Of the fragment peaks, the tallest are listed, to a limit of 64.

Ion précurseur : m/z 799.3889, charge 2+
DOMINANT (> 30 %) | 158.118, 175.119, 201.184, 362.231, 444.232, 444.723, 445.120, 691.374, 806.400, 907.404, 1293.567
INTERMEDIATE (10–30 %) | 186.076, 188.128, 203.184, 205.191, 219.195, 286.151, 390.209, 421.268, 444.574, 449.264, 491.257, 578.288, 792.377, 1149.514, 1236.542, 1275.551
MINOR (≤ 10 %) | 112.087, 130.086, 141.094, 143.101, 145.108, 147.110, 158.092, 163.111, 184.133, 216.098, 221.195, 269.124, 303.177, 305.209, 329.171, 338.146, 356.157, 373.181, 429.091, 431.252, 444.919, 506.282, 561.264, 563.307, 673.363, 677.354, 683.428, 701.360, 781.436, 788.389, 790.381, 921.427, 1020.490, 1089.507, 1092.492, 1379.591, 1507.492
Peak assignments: 112.087 imm(R-NH3), 158.092 y1-NH3, 175.119 y1, 216.098 int SQ, 286.151 y2-NH3, 303.177 y2, 305.209 tag ion, 362.231 b1, 373.181 y3-NH3, 390.209 y3, 421.268 a2, 431.252 b2-H2O, 449.264 b2, 491.257 y4, 506.282 b3, 561.264 y5-NH3, 563.307 b4, 578.288 y5, 673.363 y6-H2O, 677.354 b5, 691.374 y6, 788.389 y7-H2O, 790.381 p-H2O(2+), 792.377 b6, 806.400 y7, 907.404 b7, 921.427 y8, 1020.490 b8, 1089.507 b9-H2O, 1092.492 y10, 1149.514 y11, 1236.542 y12
Candidates:
* [iTRAQ8plex]-GSGGNDDISTSQR [0.99]
Mods: an iTRAQ 8-plex tag on the N-terminus
Calculated monoisotopic mass: 1596.7646 Da
Precursor mass error: -0.9 ppm
Backbone bonds with an ion: 12 of 12
Precursor neutral mass: 1596.763 Da
Residues the ladder does not order: none

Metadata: The origin of the sample is Rattus rattus. Sample conditions: material: INS-1E insulinoma cells; strain: INS-1E. The proteins had been digested by trypsin. Fragmentation: HCD; instrument: LTQ Orbitrap Velos.